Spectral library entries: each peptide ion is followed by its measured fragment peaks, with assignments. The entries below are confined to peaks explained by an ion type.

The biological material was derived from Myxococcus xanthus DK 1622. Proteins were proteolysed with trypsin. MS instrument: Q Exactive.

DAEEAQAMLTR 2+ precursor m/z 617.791
mz:86.097 | y:47 | id:imm. L/I
mz:88.040 | y:6 | id:a1
mz:101.071 | y:10 | id:imm. Q
mz:102.056 | y:26 | id:imm. E
mz:112.087 | y:7 | id:imm. R-NH3
mz:157.108 | y:5 | id:y1-H2O
mz:158.092 | y:12 | id:y1-NH3
mz:159.077 | y:61 | id:a2
mz:173.092 | y:9 | id:int(AE-CO)
mz:175.119 | y:100 | id:y1
mz:187.071 | y:68 | id:b2
mz:200.103 | y:4 | id:int(AQ)
mz:201.087 | y:20 | id:int(AE)
mz:231.097 | y:8 | id:int(EE-CO)
mz:241.082 | y:13 | id:int(EE-H2O)
mz:259.092 | y:16 | id:int(EE)
mz:276.167 | y:18 | id:y2
mz:298.103 | y:7 | id:b3-H2O
mz:312.119 | y:7 | id:int(AEE-H2O)
mz:316.115 | y:26 | id:b3
mz:330.130 | y:9 | id:int(AEE)
mz:389.251 | y:21 | id:y3
mz:445.157 | y:10 | id:b4
mz:520.292 | y:23 | id:y4
mz:591.328 | y:38 | id:y5
mz:702.357 | y:8 | id:y6-NH3
mz:719.388 | y:45 | id:y6
mz:790.425 | y:55 | id:y7
mz:919.466 | y:38 | id:y8
mz:1048.511 | y:8 | id:y9
Conf.: secure

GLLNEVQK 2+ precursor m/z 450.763
mz:72.082 | y:8 | id:imm. V
mz:84.045 | y:3 | id:imm. E-H2O
mz:84.082 | y:6 | id:imm. K-NH3
mz:86.097 | y:100 | id:imm. L/I
mz:87.056 | y:2 | id:imm. N
mz:101.072 | y:8 | id:imm. Q
mz:102.055 | y:3 | id:imm. E
mz:129.102 | y:8 | id:y1-H2O
mz:130.087 | y:4 | id:y1-NH3
mz:143.118 | y:65 | id:a2
mz:147.113 | y:8 | id:y1
mz:171.113 | y:18 | id:b2
mz:200.140 | y:2 | id:int(LN-CO)
mz:228.135 | y:8 | id:int(LN)
mz:244.093 | y:6 | id:int(NE)
mz:257.161 | y:5 | id:y2-H2O
mz:258.145 | y:8 | id:y2-NH3
mz:275.171 | y:9 | id:y2
mz:343.162 | y:4 | id:int(NEV)
mz:357.175 | y:6 | id:int(LNE)
mz:374.241 | y:5 | id:y3
mz:456.247 | y:2 | id:int(LNEV)
mz:485.274 | y:2 | id:y4-H2O
mz:503.282 | y:4 | id:y4
mz:600.294 | y:3 | id:y5-NH3
mz:617.326 | y:15 | id:y5
mz:730.408 | y:16 | id:y6
Conf.: secure

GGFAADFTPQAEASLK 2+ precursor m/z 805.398
mz:120.081 | y:100 | id:imm. F
mz:129.102 | y:26 | id:y1-H2O
mz:130.086 | y:5 | id:y1-NH3
mz:143.081 | y:5 | id:int(AA)
mz:147.113 | y:13 | id:y1
mz:191.118 | y:3 | id:int(FA-CO)
mz:219.113 | y:7 | id:int(FA)
mz:226.118 | y:12 | id:int(PQ)
mz:249.123 | y:5 | id:int(FT)
mz:258.109 | y:9 | id:int(AAD)
mz:260.197 | y:5 | id:y2
mz:262.119 | y:66 | id:b3
mz:276.135 | y:3 | id:int(GFA)
mz:297.157 | y:8 | id:int(PQA)
mz:305.161 | y:20 | id:a4
mz:333.156 | y:29 | id:b4
mz:347.230 | y:8 | id:y3
mz:376.199 | y:20 | id:a5
mz:404.192 | y:10 | id:b5
mz:405.179 | y:5 | id:int(FAAD)
mz:418.266 | y:15 | id:y4
mz:422.231 | y:3 | id:y8(2+)
mz:426.198 | y:9 | id:int(PQAE)
mz:491.226 | y:3 | id:a6
mz:497.237 | y:10 | id:int(PQAEA)
mz:501.210 | y:8 | id:b6-H2O
mz:519.222 | y:7 | id:b6
mz:547.308 | y:6 | id:y5
mz:618.344 | y:10 | id:y6
mz:666.282 | y:3 | id:b7
mz:749.331 | y:6 | id:b8-H2O
mz:825.451 | y:4 | id:y8-H2O
mz:843.457 | y:93 | id:y8
mz:944.505 | y:37 | id:y9
mz:1091.573 | y:29 | id:y10
mz:1206.602 | y:35 | id:y11
mz:1277.637 | y:25 | id:y12
mz:1348.670 | y:6 | id:y13
Conf.: secure

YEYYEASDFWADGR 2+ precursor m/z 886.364
mz:136.076 | y:93 | id:imm. Y
mz:159.091 | y:12 | id:imm. W
mz:175.119 | y:19 | id:y1
mz:232.140 | y:50 | id:y2
mz:265.118 | y:48 | id:a2
mz:293.113 | y:100 | id:b2
mz:299.139 | y:27 | id:int(YY-CO)
mz:327.133 | y:15 | id:int(YY)
mz:347.167 | y:8 | id:y3
mz:364.150 | y:3 | id:int(YEA)
mz:418.205 | y:12 | id:y4
mz:438.166 | y:3 | id:b3-H2O
mz:456.177 | y:35 | id:b3
mz:585.221 | y:3 | id:int(EYYE)
mz:604.284 | y:12 | id:y5
mz:751.352 | y:29 | id:y6
mz:866.383 | y:12 | id:y7
mz:953.411 | y:30 | id:y8
mz:1024.448 | y:43 | id:y9
mz:1135.482 | y:6 | id:y10-H2O
mz:1153.488 | y:38 | id:y10
mz:1316.556 | y:36 | id:y11
mz:1479.612 | y:24 | id:y12
Conf.: secure

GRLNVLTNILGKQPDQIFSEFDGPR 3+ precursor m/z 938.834
mz:272.172 | y:7 | id:y2
mz:299.208 | y:6 | id:int(LGK)
mz:329.193 | y:71 | id:y3
mz:341.145 | y:12 | id:int(QPD)
mz:425.747 | y:3 | id:b8-H2O(2+)
mz:427.266 | y:5 | id:int(LGKQ)
mz:491.296 | y:5 | id:b9(2+)
mz:540.325 | y:6 | id:b5
mz:591.289 | y:6 | id:y5
mz:653.408 | y:9 | id:b6
mz:695.421 | y:28 | id:b13-H2O(2+)
mz:704.332 | y:4 | id:y12(2+)
mz:704.427 | y:57 | id:b13(2+)
mz:720.332 | y:5 | id:y6
mz:754.460 | y:4 | id:b7
mz:759.355 | y:8 | id:y13-H2O(2+)
mz:807.366 | y:15 | id:y7
mz:810.470 | y:8 | id:b15(2+)
mz:860.923 | y:6 | id:y15(2+)
mz:868.503 | y:19 | id:b8
mz:931.035 | y:5 | id:b17(2+)
mz:933.166 | y:11 | id:prec-NH3(3+)
mz:953.593 | y:9 | id:a9
mz:954.431 | y:36 | id:y8
mz:981.583 | y:29 | id:b9
mz:1067.505 | y:13 | id:y9
mz:1094.667 | y:37 | id:b10
mz:1151.693 | y:26 | id:b11
mz:1195.572 | y:14 | id:y10
mz:1243.653 | y:5 | id:b22(2+)
mz:1244.159 | y:11 | id:b22(2+) iso1
mz:1279.788 | y:35 | id:b12
mz:1407.640 | y:100 | id:y12
mz:1518.693 | y:7 | id:y13-NH3
mz:1535.713 | y:12 | id:y13
mz:1720.824 | y:6 | id:y15
Conf.: secure

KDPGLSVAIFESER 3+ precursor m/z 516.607
mz:120.081 | y:61 | id:imm. F
mz:143.118 | y:4 | id:int(GL-CO)
mz:155.081 | y:10 | id:int(PG)
mz:157.134 | y:17 | id:int(AI-CO)
mz:158.092 | y:5 | id:y1-NH3
mz:159.113 | y:4 | id:int(SV-CO)
mz:171.112 | y:5 | id:int(GL)
mz:173.129 | y:5 | id:int(LS-CO)
mz:175.119 | y:34 | id:y1
mz:185.128 | y:7 | id:int(AI)
mz:187.108 | y:3 | id:int(SV)
mz:201.124 | y:6 | id:int(LS)
mz:217.082 | y:5 | id:int(ES)
mz:226.118 | y:5 | id:b2-H2O
mz:233.165 | y:8 | id:int(IF-CO)
mz:244.129 | y:11 | id:b2
mz:249.123 | y:9 | id:int(FE-CO)
mz:261.160 | y:4 | id:int(IF)
mz:268.165 | y:11 | id:int(PGL)
mz:277.118 | y:9 | id:int(FE)
mz:290.658 | y:4 | id:b6-H2O(2+)
mz:304.162 | y:4 | id:y2
mz:323.171 | y:6 | id:b3-H2O
mz:334.155 | y:5 | id:y5(2+)
mz:340.192 | y:5 | id:b7-H2O(2+)
mz:355.198 | y:11 | id:int(PGLS)
mz:374.167 | y:4 | id:y3-NH3
mz:384.715 | y:4 | id:b8(2+)
mz:391.193 | y:40 | id:y3
mz:398.202 | y:4 | id:b4
mz:454.265 | y:7 | id:int(PGLSV)
mz:502.223 | y:7 | id:y4-H2O
mz:511.288 | y:10 | id:b5
mz:520.236 | y:43 | id:y4
mz:525.303 | y:6 | id:int(PGLSVA)
mz:580.309 | y:19 | id:b6-H2O
mz:598.319 | y:27 | id:b6
mz:650.281 | y:3 | id:y5-NH3
mz:667.304 | y:100 | id:y5
mz:679.374 | y:5 | id:b7-H2O
mz:697.387 | y:29 | id:b7
mz:750.419 | y:5 | id:b8-H2O
mz:768.424 | y:34 | id:b8
mz:780.388 | y:34 | id:y6
mz:851.425 | y:24 | id:y7
mz:881.506 | y:7 | id:b9
Conf.: secure